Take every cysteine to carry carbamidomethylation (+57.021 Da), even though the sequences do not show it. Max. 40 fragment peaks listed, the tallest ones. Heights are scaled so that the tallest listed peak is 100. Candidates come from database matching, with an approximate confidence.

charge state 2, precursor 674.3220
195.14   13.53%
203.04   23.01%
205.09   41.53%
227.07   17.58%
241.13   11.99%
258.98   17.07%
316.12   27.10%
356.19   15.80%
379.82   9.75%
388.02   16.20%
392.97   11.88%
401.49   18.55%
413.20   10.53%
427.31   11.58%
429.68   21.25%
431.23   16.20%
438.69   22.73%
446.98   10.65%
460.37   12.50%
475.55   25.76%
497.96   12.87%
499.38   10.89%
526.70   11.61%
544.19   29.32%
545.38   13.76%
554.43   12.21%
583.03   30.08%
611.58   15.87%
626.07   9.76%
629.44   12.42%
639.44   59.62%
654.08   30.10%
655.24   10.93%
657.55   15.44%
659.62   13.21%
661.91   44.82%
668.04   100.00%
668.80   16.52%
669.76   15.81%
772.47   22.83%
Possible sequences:
1) MAILDIDLEEDA - very strong, 99%
Modifications: none
Theoretical neutral mass: 1346.6275 Da
Mass error: +1.4 ppm
Bond coverage: 6 of 11
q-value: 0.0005
Organism: Methylorubrum extorquens
Measured neutral mass: 1346.629 Da
Annotation: b6-H2O at 639.44, y2 at 205.09, b5 at 544.19, b3 at 316.12, b2 at 203.04, b7 at 772.47, b6 at 657.55, b5 iso1 at 545.38

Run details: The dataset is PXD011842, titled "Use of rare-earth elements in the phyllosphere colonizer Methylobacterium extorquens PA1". Species sampled: Methylorubrum extorquens PA1. Conditions of this sample: strain: PA1; material: bacterial cells; setting: in planta (Arabidopsis thaliana phyllosphere). Protein digestion was performed with trypsin. Spectra from Orbitrap Fusion, fragmentation method HCD. Expect fragment mass errors of up to 0.5 m/z.